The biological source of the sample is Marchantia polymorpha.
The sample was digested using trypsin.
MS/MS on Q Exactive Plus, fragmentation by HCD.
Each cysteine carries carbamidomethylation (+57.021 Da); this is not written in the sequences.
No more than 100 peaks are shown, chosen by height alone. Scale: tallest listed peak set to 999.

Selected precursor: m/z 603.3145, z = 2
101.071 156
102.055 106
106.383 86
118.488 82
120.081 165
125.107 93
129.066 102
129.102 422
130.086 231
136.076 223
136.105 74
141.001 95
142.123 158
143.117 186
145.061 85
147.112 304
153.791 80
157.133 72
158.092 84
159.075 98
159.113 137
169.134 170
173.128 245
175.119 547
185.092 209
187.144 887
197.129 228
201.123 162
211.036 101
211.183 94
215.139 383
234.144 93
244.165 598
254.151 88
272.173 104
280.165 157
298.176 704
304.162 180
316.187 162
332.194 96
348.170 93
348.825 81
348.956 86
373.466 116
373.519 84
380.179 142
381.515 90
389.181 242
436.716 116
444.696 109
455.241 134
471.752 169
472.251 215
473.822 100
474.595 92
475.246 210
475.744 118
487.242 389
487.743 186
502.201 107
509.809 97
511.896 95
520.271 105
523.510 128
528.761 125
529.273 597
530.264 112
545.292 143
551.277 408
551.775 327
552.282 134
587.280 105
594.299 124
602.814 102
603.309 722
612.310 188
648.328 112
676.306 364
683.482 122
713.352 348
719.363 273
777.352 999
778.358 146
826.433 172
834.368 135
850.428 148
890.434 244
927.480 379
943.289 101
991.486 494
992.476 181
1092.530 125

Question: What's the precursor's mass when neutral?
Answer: Mass (neutral) 1204.614 Da, computed as (m/z − 1.00728) × 2.

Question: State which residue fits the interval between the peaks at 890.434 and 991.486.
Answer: Delta = 101.052; match: threonine (T) (residue mass 101.048).

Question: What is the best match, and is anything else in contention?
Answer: LTTLTM[Oxidation]GPAER
Assignment confidence: firm

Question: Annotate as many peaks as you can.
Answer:
777.352: y7+
187.144: a2+
603.309: prec++
298.176: b3-H2O+
529.273: y5+
175.119: y1+
991.486: y9+
487.242: y9-H2O++
215.139: b2+
676.306: y6+
713.352: y7-CH4SO+
890.434: y8+
389.181: y7++
197.129: b2-H2O+
472.251: y4+
612.310: y6-CH4SO+
487.743: y9-H2O++ M+1
304.162: y2+
316.187: b3+
778.358: y7+ M+1
380.179: y7-H2O++
1092.530: y10+
594.299: prec-H2O++
436.716: y8-H2O++
102.055: immonium E
158.092: y1-NH3+

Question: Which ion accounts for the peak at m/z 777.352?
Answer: Peak m/z 777.352 -> y7+: the last 7 residues (TMGPAER), charge 1+.

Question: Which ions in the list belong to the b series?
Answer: b2 and b3.

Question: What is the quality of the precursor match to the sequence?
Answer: m/z (calc) = 603.3134; error = +1.9 ppm.

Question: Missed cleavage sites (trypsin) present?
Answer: Zero missed sites.